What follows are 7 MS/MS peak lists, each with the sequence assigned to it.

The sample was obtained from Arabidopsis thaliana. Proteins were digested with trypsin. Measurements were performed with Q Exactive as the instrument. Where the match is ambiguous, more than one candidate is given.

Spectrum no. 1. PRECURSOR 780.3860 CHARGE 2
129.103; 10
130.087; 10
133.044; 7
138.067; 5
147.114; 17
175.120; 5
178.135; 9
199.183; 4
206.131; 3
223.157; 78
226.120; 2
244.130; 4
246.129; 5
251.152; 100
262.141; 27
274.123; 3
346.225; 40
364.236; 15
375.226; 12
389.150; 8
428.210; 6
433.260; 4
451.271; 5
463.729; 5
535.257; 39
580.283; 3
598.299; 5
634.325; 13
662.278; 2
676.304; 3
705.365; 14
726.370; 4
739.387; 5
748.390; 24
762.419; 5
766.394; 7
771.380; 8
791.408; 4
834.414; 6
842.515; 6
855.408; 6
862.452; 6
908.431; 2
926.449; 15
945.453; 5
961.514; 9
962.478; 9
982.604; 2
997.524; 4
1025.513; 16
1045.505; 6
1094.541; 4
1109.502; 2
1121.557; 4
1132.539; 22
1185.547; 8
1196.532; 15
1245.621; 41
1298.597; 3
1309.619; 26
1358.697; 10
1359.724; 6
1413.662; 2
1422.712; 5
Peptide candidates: {"HLLSM[+15.9949]QEAVC[+57.0215]IDK": "very strong, 99%"}
Fragment assignments: 147.114 = y1+ | 262.141 = y2+ | 375.226 = y3+ | 535.257 = y4+ | 634.325 = y5+ | 705.365 = y6+ | 834.414 = y7+ | 962.478 = y8+ | 1109.502 = y9+ | 1196.532 = y10+ | 1309.619 = y11+ | 1422.712 = y12+ | 251.152 = b2+ | 364.236 = b3+ | 451.271 = b4+ | 598.299 = b5+ | 726.370 = b6+ | 855.408 = b7+ | 428.210 = b7++ | 926.449 = b8+ | 463.729 = b8++ | 1025.513 = b9+ | 1185.547 = b10+ | 1413.662 = b12+ | 129.103 = y1-H2O+ | 130.087 = y1-NH3+ | 244.130 = y2-H2O+ | 945.453 = y8-NH3+ | 1045.505 = y9-CH4SO+ | 1132.539 = y10-CH4SO+ | 1245.621 = y11-CH4SO+ | 346.225 = b3-H2O+ | 433.260 = b4-H2O+ | 791.408 = b7-CH4SO+ | 862.452 = b8-CH4SO+ | 908.431 = b8-H2O+ | 961.514 = b9-CH4SO+ | 223.157 = a2+ | 997.524 = a9+ | 748.390 = parent-CH4SO++ | 771.380 = parent-H2O++ | 246.129 = internal-C[+57.0215]I-CO | 274.123 = internal-C[+57.0215]I | 389.150 = internal-C[+57.0215]ID | 133.044 = imm. C(cam)

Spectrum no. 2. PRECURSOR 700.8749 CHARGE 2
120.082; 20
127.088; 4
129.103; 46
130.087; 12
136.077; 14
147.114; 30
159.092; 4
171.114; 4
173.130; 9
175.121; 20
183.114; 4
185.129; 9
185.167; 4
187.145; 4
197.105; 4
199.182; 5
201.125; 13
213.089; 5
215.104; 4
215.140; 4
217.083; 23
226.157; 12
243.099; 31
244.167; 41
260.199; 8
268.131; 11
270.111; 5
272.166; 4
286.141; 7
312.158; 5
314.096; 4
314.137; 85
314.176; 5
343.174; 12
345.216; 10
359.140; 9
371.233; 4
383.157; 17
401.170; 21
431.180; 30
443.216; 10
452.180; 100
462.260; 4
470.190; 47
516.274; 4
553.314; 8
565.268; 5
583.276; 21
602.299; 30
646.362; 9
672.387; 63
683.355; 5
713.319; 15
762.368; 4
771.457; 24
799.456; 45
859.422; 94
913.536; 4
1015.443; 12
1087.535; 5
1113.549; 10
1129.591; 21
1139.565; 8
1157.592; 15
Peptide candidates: {"GREPLFVPC[+57.0215]TPK": "very strong, 99%"}
Fragment assignments: 147.114 = y1+ | 244.167 = y2+ | 345.216 = y3+ | 602.299 = y5+ | 343.174 = b3+ | 553.314 = b5+ | 799.456 = b7+ | 1157.592 = b10+ | 129.103 = y1-H2O+ | 130.087 = y1-NH3+ | 226.157 = y2-H2O+ | 197.105 = b2-NH3+ | 683.355 = b6-NH3+ | 1139.565 = b10-H2O+ | 771.457 = a7+ | 1129.591 = a10+ | 359.140 = internal-PC[+57.0215]T | 120.082 = imm. F

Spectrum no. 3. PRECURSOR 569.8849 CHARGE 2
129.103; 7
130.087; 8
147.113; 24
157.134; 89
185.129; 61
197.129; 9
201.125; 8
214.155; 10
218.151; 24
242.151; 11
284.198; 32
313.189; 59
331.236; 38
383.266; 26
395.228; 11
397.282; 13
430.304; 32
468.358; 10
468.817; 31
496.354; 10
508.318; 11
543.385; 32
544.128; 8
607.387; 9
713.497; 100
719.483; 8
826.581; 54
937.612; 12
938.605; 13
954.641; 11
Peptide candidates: {"ALQLGLLVLAK": "very strong, 99%"}
Fragment assignments: 147.113 = y1+ | 218.151 = y2+ | 331.236 = y3+ | 430.304 = y4+ | 543.385 = y5+ | 713.497 = y7+ | 826.581 = y8+ | 954.641 = y9+ | 185.129 = b2+ | 313.189 = b3+ | 129.103 = y1-H2O+ | 130.087 = y1-NH3+ | 201.125 = y2-NH3+ | 937.612 = y9-NH3+ | 157.134 = a2+ | 214.155 = internal-LQ-CO | 242.151 = internal-LQ | 284.198 = internal-LGL | 383.266 = internal-GLLV | 397.282 = internal-LGLL

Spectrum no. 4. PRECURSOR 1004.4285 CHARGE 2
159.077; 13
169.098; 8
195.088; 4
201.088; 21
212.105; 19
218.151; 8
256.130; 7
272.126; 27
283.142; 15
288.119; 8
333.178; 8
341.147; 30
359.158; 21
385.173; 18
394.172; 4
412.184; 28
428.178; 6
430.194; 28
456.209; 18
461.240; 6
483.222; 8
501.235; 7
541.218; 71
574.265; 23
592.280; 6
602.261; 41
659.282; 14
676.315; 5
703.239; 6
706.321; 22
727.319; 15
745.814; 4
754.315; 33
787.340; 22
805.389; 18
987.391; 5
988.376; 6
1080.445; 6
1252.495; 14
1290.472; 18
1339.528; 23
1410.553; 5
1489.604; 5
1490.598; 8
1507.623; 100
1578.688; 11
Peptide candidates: {"ASAEAAPASGDC[+57.0215]DVNMQDAK": "very strong, 99%"}
Fragment assignments: 218.151 = y2+ | 333.178 = y3+ | 461.240 = y4+ | 592.280 = y5+ | 706.321 = y6+ | 805.389 = y7+ | 1080.445 = y9+ | 1252.495 = y11+ | 1339.528 = y12+ | 1410.553 = y13+ | 1507.623 = y14+ | 754.315 = y14++ | 159.077 = b2+ | 359.158 = b4+ | 430.194 = b5+ | 501.235 = b6+ | 574.265 = y5-H2O+ | 1489.604 = y14-H2O+ | 1490.598 = y14-NH3+ | 212.105 = b3-H2O+ | 341.147 = b4-H2O+ | 412.184 = b5-H2O+ | 483.222 = b6-H2O+ | 169.098 = internal-AP | 201.088 = internal-AE | 256.130 = internal-PAS | 272.126 = internal-AEA | 288.119 = internal-SAE | 428.178 = internal-PASGD

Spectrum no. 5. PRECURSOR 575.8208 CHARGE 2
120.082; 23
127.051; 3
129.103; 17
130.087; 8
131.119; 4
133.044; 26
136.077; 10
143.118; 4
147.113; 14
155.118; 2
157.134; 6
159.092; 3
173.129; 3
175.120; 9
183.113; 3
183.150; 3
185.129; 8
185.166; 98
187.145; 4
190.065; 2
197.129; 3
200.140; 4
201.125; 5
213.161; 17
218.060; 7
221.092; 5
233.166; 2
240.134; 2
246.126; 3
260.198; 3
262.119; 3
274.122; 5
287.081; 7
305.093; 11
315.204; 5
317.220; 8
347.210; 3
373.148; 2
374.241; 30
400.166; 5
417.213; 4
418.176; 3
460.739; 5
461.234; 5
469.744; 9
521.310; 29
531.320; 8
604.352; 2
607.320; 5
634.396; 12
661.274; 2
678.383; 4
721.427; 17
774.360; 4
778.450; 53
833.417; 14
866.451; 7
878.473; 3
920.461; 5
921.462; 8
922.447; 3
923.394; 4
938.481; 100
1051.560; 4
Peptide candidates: {"VIC[+57.0215]GSLFGGLK": "very strong, 99%"}
Fragment assignments: 147.113 = y1+ | 260.198 = y2+ | 317.220 = y3+ | 374.241 = y4+ | 521.310 = y5+ | 634.396 = y6+ | 721.427 = y7+ | 778.450 = y8+ | 938.481 = y9+ | 469.744 = y9++ | 1051.560 = y10+ | 213.161 = b2+ | 129.103 = y1-H2O+ | 130.087 = y1-NH3+ | 921.462 = y9-NH3+ | 460.739 = y9-H2O++ | 461.234 = y9-NH3++ | 185.166 = a2+ | 173.129 = internal-SL-CO | 183.113 = internal-SL-H2O | 190.065 = internal-C[+57.0215]G-CO | 201.125 = internal-SL | 218.060 = internal-C[+57.0215]G | 246.126 = internal-IC[+57.0215]-CO | 262.119 = internal-FGG | 274.122 = internal-IC[+57.0215] | 287.081 = internal-C[+57.0215]GS-H2O | 305.093 = internal-C[+57.0215]GS | 418.176 = internal-IC[+57.0215]GS | 120.082 = imm. F | 133.044 = imm. C(cam)

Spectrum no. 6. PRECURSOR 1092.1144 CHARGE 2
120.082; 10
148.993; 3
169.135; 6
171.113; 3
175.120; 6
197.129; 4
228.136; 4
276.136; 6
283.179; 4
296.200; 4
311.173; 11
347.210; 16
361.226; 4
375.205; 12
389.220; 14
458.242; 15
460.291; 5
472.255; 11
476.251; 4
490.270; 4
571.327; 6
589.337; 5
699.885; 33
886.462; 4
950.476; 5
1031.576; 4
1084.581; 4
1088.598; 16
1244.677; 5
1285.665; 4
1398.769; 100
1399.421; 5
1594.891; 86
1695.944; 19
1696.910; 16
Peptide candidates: {"VAGFITPVPGGVGPMTVAMLLR": "strong, 90%"}
Fragment assignments: 175.120 = y1+ | 1031.576 = y9+ | 1088.598 = y10+ | 1244.677 = y12+ | 1398.769 = y14+ | 699.885 = y14++ | 1594.891 = y16+ | 1695.944 = y17+ | 171.113 = b2+ | 228.136 = b3+ | 375.205 = b4+ | 589.337 = b6+ | 571.327 = b6-H2O+ | 347.210 = a4+ | 169.135 = internal-PV-CO | 197.129 = internal-PV | 276.136 = internal-AGF | 311.173 = internal-VPGG | 389.220 = internal-AGFI | 120.082 = imm. F

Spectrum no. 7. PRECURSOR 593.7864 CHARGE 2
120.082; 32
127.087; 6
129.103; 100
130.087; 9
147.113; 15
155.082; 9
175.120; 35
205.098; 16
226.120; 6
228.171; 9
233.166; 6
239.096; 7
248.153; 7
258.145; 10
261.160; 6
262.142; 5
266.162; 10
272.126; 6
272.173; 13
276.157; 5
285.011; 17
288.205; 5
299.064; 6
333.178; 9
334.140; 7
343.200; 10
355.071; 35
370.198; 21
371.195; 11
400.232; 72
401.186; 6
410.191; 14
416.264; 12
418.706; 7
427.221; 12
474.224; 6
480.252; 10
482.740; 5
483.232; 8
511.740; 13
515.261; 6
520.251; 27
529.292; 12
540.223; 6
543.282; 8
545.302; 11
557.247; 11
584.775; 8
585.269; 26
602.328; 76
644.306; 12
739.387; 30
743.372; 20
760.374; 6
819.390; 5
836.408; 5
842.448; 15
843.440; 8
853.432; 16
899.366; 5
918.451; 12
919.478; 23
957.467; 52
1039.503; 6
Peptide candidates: {"FGENHGEQLR": "very strong, 99%"}
Fragment assignments: 175.120 = y1+ | 288.205 = y2+ | 416.264 = y3+ | 545.302 = y4+ | 602.328 = y5+ | 739.387 = y6+ | 370.198 = y6++ | 853.432 = y7+ | 427.221 = y7++ | 1039.503 = y9+ | 520.251 = y9++ | 205.098 = b2+ | 334.140 = b3+ | 899.366 = b8+ | 836.408 = y7-NH3+ | 418.706 = y7-NH3++ | 482.740 = y8-H2O++ | 483.232 = y8-NH3++ | 511.740 = y9-NH3++ | 584.775 = parent-H2O++ | 585.269 = parent-NH3++ | 371.195 = internal-EQL | 120.082 = imm. F